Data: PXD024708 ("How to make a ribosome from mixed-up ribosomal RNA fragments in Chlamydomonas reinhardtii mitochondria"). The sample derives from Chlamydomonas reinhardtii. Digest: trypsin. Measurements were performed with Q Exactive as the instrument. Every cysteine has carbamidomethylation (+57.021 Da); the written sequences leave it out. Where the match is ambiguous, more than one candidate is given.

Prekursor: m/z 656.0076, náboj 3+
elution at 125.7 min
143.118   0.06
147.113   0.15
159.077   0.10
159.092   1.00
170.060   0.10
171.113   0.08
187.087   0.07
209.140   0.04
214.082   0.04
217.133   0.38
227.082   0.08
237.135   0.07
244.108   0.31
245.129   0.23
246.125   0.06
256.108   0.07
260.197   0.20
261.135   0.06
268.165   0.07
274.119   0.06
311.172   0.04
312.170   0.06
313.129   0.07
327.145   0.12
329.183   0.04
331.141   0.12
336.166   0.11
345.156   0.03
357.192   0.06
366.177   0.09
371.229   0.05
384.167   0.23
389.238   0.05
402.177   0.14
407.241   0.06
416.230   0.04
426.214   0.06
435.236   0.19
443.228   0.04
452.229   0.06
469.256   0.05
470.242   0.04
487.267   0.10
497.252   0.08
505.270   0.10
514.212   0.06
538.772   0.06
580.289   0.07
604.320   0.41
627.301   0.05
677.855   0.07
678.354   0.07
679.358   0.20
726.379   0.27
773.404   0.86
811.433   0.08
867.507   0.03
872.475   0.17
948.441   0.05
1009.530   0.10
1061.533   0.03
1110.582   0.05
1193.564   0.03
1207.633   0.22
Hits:
1) ASWGLPFPTHVPSAEELK 99%
Modifications: none
Share of listed intensity explained: 86%
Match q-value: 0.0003
Neutral mass: 1965.001 Da
Order not shown by the fragments: A1-S2, P12-E15
Fragment assignments: internal GL-CO (143.118), y1 (147.113), b2 (159.077), Imm-W (159.092), internal GL (171.113), internal HV-CO (209.140), internal PF-CO (217.133), internal HV (237.135), internal WG (244.108), internal PF (245.129), internal SW-CO (246.125), internal SW-H2O (256.108), y2 (260.197), internal GLP (268.165), internal SW (274.119), internal SWG-H2O (313.129), b3-H2O (327.145), internal SWG (331.141), internal PTH (336.166), b3 (345.156), internal WGL (357.192), y3-H2O (371.229), b4-H2O (384.167), y3 (389.238), b4 (402.177), internal PTHV (435.236), internal PFPT (443.228), b5-H2O (497.252), y9^2+ (505.270), internal PSAEE (514.212), b10-H2O^2+ (538.772), internal PFPTH (580.289), y11^2+ (604.320), internal PSAEEL (627.301), y12^2+ (677.855), y12^2+ 13C (678.354), internal PFPTHV (679.358), y13^2+ (726.379), y7 (773.404), y15^2+ (811.433), y8 (872.475), y9 (1009.530), y10 (1110.582), y11 (1207.633)